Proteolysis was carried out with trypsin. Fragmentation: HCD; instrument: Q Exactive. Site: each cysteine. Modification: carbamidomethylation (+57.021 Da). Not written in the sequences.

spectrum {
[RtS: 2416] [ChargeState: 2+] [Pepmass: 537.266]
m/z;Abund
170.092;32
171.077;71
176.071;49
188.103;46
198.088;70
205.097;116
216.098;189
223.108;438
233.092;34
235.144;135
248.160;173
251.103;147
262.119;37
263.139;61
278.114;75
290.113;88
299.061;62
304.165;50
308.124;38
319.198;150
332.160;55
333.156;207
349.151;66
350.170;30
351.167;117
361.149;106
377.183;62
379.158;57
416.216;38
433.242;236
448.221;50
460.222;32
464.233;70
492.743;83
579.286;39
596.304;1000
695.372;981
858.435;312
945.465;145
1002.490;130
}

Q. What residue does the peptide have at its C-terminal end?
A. It is lysine (K).

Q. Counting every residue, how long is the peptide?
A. The peptide is 10 residues long.

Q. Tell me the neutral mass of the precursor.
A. 1072.517 Da, the result of (m/z minus 1.00728) times 2.

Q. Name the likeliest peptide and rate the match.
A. AGSYVYNATK
Probability: 0.99
Other contenders: nothing close

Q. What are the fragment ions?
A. [(596.30, "y5"), (695.37, "y6"), (223.11, "int. SY-CO"), (858.44, "y7"), (433.24, "y4"), (216.10, "b3"), (248.16, "y2"), (319.20, "y3"), (251.10, "int. SY"), (945.47, "y8"), (235.14, "int. YV-CO"), (1002.49, "y9"), (351.17, "a4"), (361.15, "b4-H2O"), (290.11, "int. GSY-H2O"), (492.74, "y9-H2O^2"), (278.11, "int. YN"), (464.23, "y8-H2O^2"), (198.09, "b3-H2O"), (349.15, "int. YNA"), (377.18, "int. VYN"), (263.14, "int. YV"), (379.16, "b4"), (332.16, "int. SYV-H2O"), (448.22, "int. VYNA"), (188.10, "a3"), (308.12, "int. GSY"), (416.22, "y4-NH3"), (233.09, "int. SY-H2O"), (460.22, "b5-H2O"), (350.17, "int. SYV")]

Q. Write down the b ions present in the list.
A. b3 and b4.

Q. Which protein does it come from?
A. Elongation factor G (fusA, O66428), residues 341 to 350.

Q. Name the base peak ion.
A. m/z 596.304 is assigned as y5, that is, the last 5 residues (YNATK), charge 1+.